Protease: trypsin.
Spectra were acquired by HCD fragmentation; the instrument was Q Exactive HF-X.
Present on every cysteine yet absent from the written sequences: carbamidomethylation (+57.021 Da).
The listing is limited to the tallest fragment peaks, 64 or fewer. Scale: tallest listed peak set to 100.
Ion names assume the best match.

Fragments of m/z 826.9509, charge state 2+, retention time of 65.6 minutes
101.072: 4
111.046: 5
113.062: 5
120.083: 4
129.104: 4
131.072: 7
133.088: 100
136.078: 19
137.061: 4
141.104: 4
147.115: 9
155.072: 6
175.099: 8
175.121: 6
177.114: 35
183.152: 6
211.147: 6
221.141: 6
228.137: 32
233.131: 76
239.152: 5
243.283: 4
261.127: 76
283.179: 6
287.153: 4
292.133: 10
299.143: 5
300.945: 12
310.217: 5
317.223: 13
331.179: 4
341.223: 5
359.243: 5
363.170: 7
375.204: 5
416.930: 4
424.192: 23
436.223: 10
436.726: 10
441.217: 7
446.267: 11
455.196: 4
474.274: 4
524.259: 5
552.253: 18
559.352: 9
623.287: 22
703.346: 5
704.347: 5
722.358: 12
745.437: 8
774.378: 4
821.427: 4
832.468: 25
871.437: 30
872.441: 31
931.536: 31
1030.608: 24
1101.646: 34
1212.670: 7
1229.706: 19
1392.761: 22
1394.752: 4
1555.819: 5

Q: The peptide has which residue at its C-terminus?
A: K, that is, lysine.

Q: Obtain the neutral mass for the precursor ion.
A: Result 1651.887 Da; calc: (m/z − 1.00728) × 2.

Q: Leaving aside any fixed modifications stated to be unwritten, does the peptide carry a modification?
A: No, there is none to report.

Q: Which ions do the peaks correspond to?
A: 147.115 = y1 +K | 317.223 = y3 +GI | 446.267 = y4 +E | 559.352 = y5 +L | 745.437 = y6 +W | 832.468 = y7 +S | 931.536 = y8 +V | 1030.608 = y9 +V | 1101.646 = y10 +A | 1229.706 = y11 +Q | 1392.761 = y12 +Y | 261.127 = b2 +PY | 424.192 = b3 +Y | 552.253 = b4 +Q | 623.287 = b5 +A | 722.358 = b6 +V | 821.427 = b7 +V | 129.104 = y1-H2O | 1212.670 = y11-NH3 | 704.347 = b6-H2O | 233.131 = a2 | 524.259 = a4 | 292.133 = int(YQ) | 363.170 = int(YQA) | 455.196 = int(YYQ) | 101.072 = Q immonium | 136.078 = Y immonium

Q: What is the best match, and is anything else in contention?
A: PYYQAVVSWLEGIK, probability 99%

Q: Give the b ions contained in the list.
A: b2, b3, b4, b5, b6 and b7.

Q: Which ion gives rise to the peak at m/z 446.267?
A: The peak at m/z 446.267 is the ion y4, which here means the last 4 residues (EGIK), charge 1+.